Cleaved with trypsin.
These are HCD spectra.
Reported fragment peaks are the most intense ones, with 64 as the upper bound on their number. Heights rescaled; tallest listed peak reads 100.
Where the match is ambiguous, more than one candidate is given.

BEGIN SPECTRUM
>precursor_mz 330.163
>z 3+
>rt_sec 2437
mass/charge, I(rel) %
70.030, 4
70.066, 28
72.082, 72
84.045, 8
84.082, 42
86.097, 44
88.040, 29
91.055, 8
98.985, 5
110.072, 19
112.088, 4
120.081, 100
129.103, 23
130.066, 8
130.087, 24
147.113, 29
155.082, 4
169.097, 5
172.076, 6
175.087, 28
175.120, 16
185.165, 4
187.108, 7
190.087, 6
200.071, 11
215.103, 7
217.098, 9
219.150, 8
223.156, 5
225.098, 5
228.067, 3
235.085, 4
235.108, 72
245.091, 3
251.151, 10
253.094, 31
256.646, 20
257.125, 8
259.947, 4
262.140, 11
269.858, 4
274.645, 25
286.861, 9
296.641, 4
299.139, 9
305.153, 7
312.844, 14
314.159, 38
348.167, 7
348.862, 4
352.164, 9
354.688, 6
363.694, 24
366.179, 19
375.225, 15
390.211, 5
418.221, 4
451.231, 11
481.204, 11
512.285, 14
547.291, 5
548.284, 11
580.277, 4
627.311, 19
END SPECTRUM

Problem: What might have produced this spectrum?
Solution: DFVDHLDK
Match probability: 99%

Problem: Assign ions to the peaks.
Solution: imm. F (120.081), imm. V (72.082), a2 (235.108), imm. L/I (86.097), imm. K-NH3 (84.082), y5++ (314.159), DH internal (253.094), a1 (88.040), y1 (147.113), y6++ (363.694), y1-NH3 (130.087), y1-H2O (129.103), y4++ (256.646), imm. H (110.072), y5 (627.311), DHL internal (366.179), y3 (375.225), y4 (512.285), DHLD internal (481.204), y2 (262.140), HL internal (251.151), VDH internal (352.164), y5-H2O++ (305.153), VD-CO internal (187.108), VD internal (215.103), y6-H2O++ (354.688), HL-CO internal (223.156), DH-CO internal (225.098), b2-H2O (245.091)

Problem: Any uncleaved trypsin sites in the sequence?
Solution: The peptide contains none.